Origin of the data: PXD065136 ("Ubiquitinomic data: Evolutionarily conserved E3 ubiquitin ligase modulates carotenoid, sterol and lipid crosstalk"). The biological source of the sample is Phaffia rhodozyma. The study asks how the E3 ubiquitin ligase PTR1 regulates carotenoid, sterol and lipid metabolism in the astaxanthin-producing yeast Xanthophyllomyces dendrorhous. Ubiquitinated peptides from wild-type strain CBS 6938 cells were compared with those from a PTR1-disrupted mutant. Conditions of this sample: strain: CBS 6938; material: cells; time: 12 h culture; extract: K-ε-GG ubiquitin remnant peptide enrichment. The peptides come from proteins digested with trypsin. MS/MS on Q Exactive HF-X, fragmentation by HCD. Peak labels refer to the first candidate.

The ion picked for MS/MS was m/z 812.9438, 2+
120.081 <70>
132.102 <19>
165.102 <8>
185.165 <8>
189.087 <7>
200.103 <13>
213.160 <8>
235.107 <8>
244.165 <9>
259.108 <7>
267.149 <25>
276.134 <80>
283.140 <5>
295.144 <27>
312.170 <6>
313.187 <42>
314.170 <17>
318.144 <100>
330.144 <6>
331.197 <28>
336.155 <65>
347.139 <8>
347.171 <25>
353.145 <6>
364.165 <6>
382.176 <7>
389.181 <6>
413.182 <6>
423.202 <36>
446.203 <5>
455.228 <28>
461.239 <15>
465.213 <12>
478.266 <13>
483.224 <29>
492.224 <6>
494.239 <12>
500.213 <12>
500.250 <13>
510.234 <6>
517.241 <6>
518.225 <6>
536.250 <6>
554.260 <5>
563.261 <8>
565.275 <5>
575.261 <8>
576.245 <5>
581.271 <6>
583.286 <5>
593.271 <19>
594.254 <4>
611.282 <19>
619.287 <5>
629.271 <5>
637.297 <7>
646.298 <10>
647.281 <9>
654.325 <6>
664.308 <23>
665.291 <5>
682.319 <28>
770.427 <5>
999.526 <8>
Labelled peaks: {"244.165": "y2", "999.526": "y9", "213.160": "b2", "185.165": "a2"}
Candidates, best first:
* LVLNWGLNSPTWPK (tentative)